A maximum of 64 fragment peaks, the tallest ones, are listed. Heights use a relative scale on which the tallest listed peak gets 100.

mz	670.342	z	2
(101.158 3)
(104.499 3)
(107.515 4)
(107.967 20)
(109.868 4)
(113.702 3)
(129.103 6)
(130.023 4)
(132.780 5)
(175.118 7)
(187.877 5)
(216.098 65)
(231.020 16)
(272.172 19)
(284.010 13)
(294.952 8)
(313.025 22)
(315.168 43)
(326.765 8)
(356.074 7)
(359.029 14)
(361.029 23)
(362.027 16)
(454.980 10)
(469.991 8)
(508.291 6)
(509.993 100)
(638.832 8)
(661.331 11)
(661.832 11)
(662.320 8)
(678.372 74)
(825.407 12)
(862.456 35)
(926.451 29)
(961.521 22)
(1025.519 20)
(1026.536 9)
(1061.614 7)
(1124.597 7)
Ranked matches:
1. TNVVTM(+15.99)PTAHPR (99%)
Elemental formula: C56H94N18O18S; Bonds covered: 7 of 11; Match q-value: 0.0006; Protein: Treacle protein (TCOF1, Q13428); Location: 1019-1030; Organism: Homo sapiens; Stretches of unproven order: T1-N2, P7-H10
Annotated peaks: 678.372 [y6] | 216.098 [b2] | 315.168 [b3] | 862.456 [y8-CH4SO] | 926.451 [y8] | 961.521 [y9-CH4SO] | 1025.519 [y9] | 272.172 [y2] | 825.407 [y7] | 661.832 [precursor-NH3 2+] | 661.331 [precursor-H2O 2+] | 662.320 [b6] | 1124.597 [y10] | 175.118 [y1]

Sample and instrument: organism=Homo sapiens. The study looks for proteins that preferentially bind internal N7-methylguanosine (m7G) in mRNA. Biotinylated in vitro transcribed RNA probes carrying unmodified G or m7G were incubated with HepG2 cell lysate, and the streptavidin pull-downs were analysed by gel-fractionated protein mass spectrometry, one sample per probe split into 10 gel bands. Recorded for this sample: strain: HepG2; material: cell lysate; extract: biotinylated RNA probe streptavidin pull-down; fraction: gel band 01. Protease: trypsin. Measurements were performed with Orbitrap Fusion Lumos as the instrument.